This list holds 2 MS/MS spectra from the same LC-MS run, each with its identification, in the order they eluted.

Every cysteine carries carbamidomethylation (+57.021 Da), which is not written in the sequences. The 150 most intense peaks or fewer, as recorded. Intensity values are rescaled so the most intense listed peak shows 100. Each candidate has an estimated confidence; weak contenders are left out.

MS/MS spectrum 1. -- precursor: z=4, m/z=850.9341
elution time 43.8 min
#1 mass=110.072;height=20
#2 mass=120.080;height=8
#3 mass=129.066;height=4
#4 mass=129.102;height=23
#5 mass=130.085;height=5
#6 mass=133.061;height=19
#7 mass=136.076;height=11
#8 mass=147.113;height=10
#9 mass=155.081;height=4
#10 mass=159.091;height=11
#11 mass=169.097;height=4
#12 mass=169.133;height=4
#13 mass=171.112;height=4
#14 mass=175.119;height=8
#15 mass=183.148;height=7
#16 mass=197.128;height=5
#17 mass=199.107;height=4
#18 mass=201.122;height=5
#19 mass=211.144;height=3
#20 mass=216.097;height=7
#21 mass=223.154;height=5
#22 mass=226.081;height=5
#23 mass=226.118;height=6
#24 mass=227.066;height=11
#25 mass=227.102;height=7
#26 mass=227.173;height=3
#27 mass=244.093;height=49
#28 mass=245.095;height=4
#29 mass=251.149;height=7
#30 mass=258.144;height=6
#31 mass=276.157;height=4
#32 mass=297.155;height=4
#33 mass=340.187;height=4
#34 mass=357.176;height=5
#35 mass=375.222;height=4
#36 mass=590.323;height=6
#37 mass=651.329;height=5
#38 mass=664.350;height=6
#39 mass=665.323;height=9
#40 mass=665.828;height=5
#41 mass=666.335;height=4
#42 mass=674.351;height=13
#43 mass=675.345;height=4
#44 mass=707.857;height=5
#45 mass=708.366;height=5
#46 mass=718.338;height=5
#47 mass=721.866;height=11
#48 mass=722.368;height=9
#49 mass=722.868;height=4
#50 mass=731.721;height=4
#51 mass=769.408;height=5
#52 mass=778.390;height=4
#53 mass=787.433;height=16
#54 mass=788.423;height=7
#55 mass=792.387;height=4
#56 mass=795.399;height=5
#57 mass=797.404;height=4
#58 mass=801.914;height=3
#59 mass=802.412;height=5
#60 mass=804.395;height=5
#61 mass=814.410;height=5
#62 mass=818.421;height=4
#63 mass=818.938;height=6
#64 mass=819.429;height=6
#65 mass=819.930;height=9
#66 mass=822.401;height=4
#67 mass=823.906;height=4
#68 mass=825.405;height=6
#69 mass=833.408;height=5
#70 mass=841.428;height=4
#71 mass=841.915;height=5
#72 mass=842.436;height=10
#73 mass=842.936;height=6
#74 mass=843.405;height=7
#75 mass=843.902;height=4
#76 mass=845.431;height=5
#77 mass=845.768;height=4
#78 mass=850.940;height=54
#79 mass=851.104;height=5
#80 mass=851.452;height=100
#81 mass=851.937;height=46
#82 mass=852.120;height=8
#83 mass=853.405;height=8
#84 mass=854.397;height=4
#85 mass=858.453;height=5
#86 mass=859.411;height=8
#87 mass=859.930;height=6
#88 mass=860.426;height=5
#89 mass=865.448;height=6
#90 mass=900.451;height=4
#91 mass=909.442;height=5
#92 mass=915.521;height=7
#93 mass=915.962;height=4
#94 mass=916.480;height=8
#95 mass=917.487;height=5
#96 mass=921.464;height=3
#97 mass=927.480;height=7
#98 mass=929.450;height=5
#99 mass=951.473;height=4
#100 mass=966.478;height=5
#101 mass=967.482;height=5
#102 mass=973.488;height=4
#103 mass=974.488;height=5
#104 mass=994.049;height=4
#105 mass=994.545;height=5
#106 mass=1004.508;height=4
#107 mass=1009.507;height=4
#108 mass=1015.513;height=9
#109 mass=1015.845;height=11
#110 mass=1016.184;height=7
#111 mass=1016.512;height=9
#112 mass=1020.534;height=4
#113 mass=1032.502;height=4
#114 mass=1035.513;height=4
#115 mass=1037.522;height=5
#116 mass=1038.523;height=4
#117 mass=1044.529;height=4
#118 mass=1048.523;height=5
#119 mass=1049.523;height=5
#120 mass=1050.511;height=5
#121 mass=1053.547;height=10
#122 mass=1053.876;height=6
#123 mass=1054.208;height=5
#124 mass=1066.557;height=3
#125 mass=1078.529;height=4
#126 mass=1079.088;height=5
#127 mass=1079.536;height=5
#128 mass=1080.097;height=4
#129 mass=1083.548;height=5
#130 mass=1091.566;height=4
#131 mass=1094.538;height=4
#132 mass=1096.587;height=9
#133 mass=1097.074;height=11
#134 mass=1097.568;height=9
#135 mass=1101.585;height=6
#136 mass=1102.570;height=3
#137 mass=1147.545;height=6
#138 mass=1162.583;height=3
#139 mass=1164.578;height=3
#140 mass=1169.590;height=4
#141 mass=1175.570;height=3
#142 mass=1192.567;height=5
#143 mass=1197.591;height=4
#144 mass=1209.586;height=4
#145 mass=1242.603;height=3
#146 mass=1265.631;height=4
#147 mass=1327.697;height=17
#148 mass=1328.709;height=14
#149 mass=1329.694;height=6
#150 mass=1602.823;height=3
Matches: {"DQLGSSFHSHLPELHIFQPEWKIGNQVEK": "secure"}
Bond coverage: 16 of 28
Annotated peaks: H immonium = 110.072, F immonium = 120.080, y1-H2O = 129.102, y1-NH3 = 130.085, y1 = 147.113, W immonium = 159.091, a2 = 216.097, b2-H2O = 226.081, b2-NH3 = 227.066, b2 = 244.093, b2 M+1 = 245.095, y2-H2O = 258.144, y2 = 276.157, internal LPE = 340.187, b3 = 357.176, y3 = 375.222, y11++ = 664.350, y6 = 674.351, b13++ = 718.338, y7-H2O = 769.408, y7 = 787.433, y13++ = 801.914, y13++ M+1 = 802.412, b15++ = 843.405, b15++ M+1 = 843.902, y14++ = 858.453, y8 = 915.521, y24+++ = 967.482, b17++ = 973.488, b26+++ = 1009.507, y26+++ = 1015.513, y26+++ M+1 = 1015.845, y26+++ M+2 = 1016.184, y26+++ M+3 = 1016.512, b18++ = 1037.522, y18++ = 1096.587, y9 = 1101.585, b11 = 1209.586, y11 = 1327.697, y11 M+1 = 1328.709, y13 = 1602.823

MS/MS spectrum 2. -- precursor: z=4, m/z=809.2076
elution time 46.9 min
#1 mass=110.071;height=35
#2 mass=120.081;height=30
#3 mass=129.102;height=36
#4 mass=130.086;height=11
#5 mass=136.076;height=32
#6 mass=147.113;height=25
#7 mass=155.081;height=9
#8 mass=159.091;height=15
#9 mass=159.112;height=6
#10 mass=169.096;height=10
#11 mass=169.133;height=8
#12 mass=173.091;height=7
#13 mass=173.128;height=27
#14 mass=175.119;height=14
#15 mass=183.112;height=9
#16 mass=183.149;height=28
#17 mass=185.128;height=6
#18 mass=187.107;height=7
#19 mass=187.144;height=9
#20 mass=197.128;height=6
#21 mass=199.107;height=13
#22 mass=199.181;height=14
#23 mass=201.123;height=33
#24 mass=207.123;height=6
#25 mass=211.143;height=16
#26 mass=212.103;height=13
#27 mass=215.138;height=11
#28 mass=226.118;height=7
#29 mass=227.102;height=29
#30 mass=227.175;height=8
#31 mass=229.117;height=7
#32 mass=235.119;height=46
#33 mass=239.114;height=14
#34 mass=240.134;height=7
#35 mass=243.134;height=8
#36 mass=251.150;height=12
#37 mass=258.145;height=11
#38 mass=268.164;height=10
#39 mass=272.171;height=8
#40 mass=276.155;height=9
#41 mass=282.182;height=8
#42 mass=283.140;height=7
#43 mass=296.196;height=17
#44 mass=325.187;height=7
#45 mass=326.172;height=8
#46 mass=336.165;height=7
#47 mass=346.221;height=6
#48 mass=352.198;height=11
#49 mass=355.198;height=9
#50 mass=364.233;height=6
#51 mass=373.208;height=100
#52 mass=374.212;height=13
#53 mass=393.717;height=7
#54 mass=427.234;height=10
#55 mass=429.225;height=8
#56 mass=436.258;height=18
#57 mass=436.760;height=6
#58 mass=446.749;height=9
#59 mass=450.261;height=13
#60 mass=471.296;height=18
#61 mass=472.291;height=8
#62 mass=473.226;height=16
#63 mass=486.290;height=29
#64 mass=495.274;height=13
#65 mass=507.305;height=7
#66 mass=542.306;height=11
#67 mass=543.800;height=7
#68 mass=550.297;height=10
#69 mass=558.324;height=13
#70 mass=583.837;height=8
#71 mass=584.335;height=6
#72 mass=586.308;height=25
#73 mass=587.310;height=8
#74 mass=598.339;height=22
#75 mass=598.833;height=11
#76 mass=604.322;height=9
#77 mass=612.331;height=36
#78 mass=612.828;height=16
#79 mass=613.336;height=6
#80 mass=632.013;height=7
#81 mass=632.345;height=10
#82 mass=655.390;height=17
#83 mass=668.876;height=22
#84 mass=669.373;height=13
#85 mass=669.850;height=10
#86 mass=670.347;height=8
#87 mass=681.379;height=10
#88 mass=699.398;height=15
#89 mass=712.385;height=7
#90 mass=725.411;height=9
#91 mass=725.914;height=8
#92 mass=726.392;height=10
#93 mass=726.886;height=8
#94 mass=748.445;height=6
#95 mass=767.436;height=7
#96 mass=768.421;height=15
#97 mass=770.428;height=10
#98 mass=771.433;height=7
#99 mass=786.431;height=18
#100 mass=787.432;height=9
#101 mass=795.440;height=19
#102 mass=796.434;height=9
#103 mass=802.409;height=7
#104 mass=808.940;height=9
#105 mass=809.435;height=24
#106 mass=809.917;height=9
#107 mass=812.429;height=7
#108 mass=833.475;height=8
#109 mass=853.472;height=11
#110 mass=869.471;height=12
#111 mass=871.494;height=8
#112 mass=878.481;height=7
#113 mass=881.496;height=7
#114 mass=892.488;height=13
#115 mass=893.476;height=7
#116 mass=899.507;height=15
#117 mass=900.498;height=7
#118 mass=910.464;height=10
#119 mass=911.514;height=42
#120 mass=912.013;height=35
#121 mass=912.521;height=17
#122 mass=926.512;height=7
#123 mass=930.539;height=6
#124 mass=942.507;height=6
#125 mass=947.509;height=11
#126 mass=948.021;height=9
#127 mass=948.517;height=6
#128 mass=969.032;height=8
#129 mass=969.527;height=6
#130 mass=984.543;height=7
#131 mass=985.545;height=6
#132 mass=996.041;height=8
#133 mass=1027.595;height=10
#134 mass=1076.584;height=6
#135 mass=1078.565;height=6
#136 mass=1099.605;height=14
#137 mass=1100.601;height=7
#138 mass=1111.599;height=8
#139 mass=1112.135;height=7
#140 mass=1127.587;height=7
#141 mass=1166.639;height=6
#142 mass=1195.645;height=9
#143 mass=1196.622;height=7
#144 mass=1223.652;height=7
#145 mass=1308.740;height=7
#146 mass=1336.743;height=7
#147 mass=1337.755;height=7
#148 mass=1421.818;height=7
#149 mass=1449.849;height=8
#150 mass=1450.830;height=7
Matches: {"LSIPHTHLLATLDPLALDREPPPHLLPEK": "probable"}
Bond coverage: 13 of 28
Annotated peaks: H immonium = 110.071, y1-H2O = 129.102, y1-NH3 = 130.086, y1 = 147.113, a2 = 173.128, b2-H2O = 183.112, y3++ = 187.107, b2 = 201.123, y2-H2O = 258.145, y2 = 276.155, internal PLA = 282.182, b3-H2O = 296.196, b6++ = 325.187, internal LDP = 326.172, internal PHT = 336.165, internal THL = 352.198, y3-H2O = 355.198, internal HLL = 364.233, y3 = 373.208, y3 M+1 = 374.212, b7++ = 393.717, internal PPPH = 429.225, b8++ = 450.261, internal PHTH = 473.226, y4 = 486.290, internal PPPHL = 542.306, b11-H2O++ = 583.837, b11-H2O++ M+1 = 584.335, internal PHTHL = 586.308, internal PHTHL M+1 = 587.310, internal PPPHLL = 655.390, b7-H2O = 768.421, b7 = 786.431, b7 M+1 = 787.432, b8-H2O = 881.496, b8 = 899.507, y16++ = 911.514, y16++ M+1 = 912.013, y16++ M+2 = 912.521, y8 = 930.539, y17++ = 969.032, y17++ M+1 = 969.527, y9 = 1027.595, y20++ = 1111.599

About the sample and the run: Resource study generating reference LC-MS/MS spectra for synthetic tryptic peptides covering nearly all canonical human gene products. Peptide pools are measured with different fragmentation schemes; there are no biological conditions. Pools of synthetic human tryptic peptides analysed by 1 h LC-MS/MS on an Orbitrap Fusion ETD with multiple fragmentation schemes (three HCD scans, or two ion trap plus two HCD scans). The sample: run type: standard. Fragment ions were generated by HCD. No biological sample was used; the peptides were synthesised.